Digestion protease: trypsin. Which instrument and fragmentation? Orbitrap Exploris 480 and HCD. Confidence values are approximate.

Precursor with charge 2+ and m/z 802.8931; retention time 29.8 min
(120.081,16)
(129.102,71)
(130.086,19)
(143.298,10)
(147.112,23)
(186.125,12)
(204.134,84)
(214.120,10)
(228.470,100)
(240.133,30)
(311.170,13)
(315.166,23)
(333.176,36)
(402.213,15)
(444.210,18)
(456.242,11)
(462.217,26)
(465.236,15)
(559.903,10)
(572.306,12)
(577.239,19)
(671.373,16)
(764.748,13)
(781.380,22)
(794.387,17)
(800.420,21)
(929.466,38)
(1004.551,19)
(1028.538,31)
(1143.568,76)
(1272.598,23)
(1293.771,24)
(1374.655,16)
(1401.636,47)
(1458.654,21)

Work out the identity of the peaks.
147.11 [y1+ +K], 204.13 [y2+ +G], 333.18 [y3+ +E], 462.22 [y4+ +E], 577.24 [y5+ +D], 402.21 [b4+], 572.31 [b6+ +VA], 671.37 [b7+ +V], 800.42 [b8+ +E], 929.47 [b9+ +E], 465.24 [b9++], 1028.54 [b10+ +V], 1143.57 [b11+ +D], 1272.60 [b12+ +E], 1401.64 [b13+ +E], 1458.65 [b14+ +G], 129.10 [y1-H2O+], 130.09 [y1-NH3+], 315.17 [y3-H2O+], 444.21 [y4-H2O+], 794.39 [p-NH3++]

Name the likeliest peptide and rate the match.
TSGRVAVEEVDEEGK
How sure: 99%

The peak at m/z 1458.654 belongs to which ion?
The ion b14+ accounts for m/z 1458.654: the first 14 residues (TSGRVAVEEVDEEG), charge 1+.

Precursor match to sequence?
m/z calculated: 802.8917. Resulting error: +1.7 ppm.

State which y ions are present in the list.
y1, y2, y3, y4 and y5.

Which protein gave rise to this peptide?
Prelamin-A/C (LMNA, P02545), residues 436 to 450.